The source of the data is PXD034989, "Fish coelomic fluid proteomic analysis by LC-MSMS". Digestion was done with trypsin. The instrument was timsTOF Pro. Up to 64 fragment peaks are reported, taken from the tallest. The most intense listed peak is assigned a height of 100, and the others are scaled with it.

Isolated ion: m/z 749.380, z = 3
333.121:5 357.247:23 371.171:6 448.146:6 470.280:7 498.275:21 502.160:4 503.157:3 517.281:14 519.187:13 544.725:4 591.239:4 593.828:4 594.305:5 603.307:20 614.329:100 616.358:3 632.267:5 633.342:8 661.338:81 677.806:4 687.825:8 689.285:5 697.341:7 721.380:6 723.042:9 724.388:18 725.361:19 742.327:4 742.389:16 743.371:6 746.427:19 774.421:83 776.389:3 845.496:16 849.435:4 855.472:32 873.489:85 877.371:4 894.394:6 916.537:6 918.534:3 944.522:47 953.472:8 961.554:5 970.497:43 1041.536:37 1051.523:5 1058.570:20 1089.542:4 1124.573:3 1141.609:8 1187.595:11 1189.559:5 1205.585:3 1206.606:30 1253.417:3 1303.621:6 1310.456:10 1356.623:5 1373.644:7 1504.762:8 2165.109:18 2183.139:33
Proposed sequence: RNNLYLVANM(+15.99)ADLQPC(+57.02)PLK, 0.99
Mods: oxidation on M10 and carbamidomethylation on C16
Chemical formula: C97H160N28O29S2
Calculated mass: 2245.1347 Da
Protein: Biotinidase (LOC116066871, A0A8C9ZR97)
Residues: 134-152
Residues the ladder does not order: R1-L4, P17-K19
Fragment ions:
| m/z | ion |
|---|---|
| 614.329 | y5 |
| 873.489 | b7 |
| 774.421 | b6 |
| 661.338 | b5 |
| 944.522 | b8 |
| 970.497 | y8 |
| 1041.536 | y9 |
| 855.472 | y7 |
| 357.247 | y3 |
| 498.275 | b4 |
| 603.307 | b10^2 |
| 1058.570 | b9 |
| 725.361 | y6-NH3 |
| 746.427 | a6 |
| 742.389 | y6 |
| 845.496 | a7 |
| 517.281 | y4 |
| 1187.595 | b10-H2O |
| 687.825 | b12-NH3^2 |
| 953.472 | y8-NH3 |
| 1141.609 | b10-CH4SO |
| 633.342 | a5 |
| 1504.762 | b13 |
| 1373.644 | y12 |
| 470.280 | a4 |
| 448.146 | internal NM(+15.99)AD |
| 743.371 | prec-H2O^3 |
| 916.537 | a8 |
| 371.171 | internal C(+57.02)PL |
| 1356.623 | y12-NH3 |
| 594.305 | b10-H2O^2 |
| 333.121 | internal ANM(+15.99) |
| 1124.573 | y10-CH4SO |